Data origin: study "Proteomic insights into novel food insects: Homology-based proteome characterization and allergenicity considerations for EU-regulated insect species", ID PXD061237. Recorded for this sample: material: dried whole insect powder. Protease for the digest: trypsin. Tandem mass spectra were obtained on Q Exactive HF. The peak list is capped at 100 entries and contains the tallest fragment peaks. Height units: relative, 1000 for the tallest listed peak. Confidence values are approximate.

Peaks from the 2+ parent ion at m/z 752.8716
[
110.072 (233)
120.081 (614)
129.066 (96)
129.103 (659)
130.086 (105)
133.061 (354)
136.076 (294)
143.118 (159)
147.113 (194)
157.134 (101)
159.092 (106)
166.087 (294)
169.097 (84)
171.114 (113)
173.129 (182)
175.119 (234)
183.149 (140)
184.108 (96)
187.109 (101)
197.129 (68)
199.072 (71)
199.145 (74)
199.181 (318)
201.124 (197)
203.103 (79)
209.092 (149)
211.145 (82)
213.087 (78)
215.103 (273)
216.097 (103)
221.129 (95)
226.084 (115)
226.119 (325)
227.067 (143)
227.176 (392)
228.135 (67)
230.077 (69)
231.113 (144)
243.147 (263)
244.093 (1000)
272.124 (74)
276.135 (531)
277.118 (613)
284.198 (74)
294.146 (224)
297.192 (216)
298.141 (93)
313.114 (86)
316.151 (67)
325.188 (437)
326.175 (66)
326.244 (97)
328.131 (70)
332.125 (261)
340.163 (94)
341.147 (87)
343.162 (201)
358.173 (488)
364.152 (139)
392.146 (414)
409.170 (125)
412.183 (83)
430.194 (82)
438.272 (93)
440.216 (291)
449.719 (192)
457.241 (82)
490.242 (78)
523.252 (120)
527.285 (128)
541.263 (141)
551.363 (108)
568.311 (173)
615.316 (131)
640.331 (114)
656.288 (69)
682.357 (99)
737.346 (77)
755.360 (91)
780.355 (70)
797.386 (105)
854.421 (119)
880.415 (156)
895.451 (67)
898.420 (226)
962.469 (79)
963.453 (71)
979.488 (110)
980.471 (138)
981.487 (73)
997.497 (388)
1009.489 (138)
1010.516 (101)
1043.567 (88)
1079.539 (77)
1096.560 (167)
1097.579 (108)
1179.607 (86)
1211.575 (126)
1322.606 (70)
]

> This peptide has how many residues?
Number of residues: 13.

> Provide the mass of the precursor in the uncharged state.
First m/z − 1.00728, then × 2: 1503.729 Da.

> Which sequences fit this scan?
NKDPLNDTVVDQF
Estimated probability: 0.99
Lower-ranked matches: none in contention

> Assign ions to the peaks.
  166.087 y1 +F
  294.146 y2 +Q
  409.170 y3 +D
  243.147 b2 +NK
  358.173 b3 +D
  568.311 b5 +PL
  682.357 b6 +N
  797.386 b7 +D
  898.420 b8 +T
  449.719 b8++
  997.497 b9 +V
  1096.560 b10 +V
  1211.575 b11 +D
  276.135 y2-H2O
  277.118 y2-NH3
  392.146 y3-NH3
  226.119 b2-NH3
  340.163 b3-H2O
  341.147 b3-NH3
  780.355 b7-NH3
  880.415 b8-H2O
  979.488 b9-H2O
  980.471 b9-NH3
  490.242 b9-H2O++
  1079.539 b10-NH3
  1322.606 b12-NH3
  298.141 internal DTV-H2O
  316.151 internal DTV
  325.188 internal PLN
  326.175 internal DPL
  343.162 internal LND
  430.194 internal NDTV
  440.216 internal DPLN
  541.263 internal PLNDT
  640.331 internal PLNDTV
  120.081 F immonium

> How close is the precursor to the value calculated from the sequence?
The m/z should be 752.8675 in theory, so the error is +5.4 ppm.

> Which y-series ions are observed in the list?
y1, y2 and y3.

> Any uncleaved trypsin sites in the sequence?
Uncut after K2; total 1.

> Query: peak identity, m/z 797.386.
m/z 797.386 is assigned as b7, that is, the first 7 residues (NKDPLND), charge 1+.